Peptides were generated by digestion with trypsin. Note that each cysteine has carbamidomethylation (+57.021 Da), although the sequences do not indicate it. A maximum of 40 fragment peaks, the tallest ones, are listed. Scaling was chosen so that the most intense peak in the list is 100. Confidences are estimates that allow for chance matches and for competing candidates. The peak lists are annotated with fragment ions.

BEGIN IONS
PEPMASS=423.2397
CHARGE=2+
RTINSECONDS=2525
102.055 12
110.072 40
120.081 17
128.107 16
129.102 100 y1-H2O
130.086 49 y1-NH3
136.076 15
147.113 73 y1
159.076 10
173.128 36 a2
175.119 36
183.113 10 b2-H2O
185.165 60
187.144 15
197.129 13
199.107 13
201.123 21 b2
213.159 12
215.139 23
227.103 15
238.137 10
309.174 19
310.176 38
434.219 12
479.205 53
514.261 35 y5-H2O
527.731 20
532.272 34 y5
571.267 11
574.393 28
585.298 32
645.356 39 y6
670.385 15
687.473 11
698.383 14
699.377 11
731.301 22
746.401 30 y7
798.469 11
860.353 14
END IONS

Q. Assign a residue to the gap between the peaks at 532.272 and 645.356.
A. Gap of 113.084 observed, consistent with residue mass 113.084 for leucine or isoleucine (L/I).

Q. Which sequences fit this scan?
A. VTLGDNVK
Certainty: 0.99

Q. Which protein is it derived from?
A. Short transient receptor potential channel 6 (Trpc6, Q61143), residues 569 to 576.

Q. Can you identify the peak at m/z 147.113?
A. m/z: 147.113 | Ion: y1 | Description: the last residue (K), charge 1+

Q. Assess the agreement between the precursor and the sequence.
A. The m/z calculates to 423.2400, so the error is -0.7 ppm.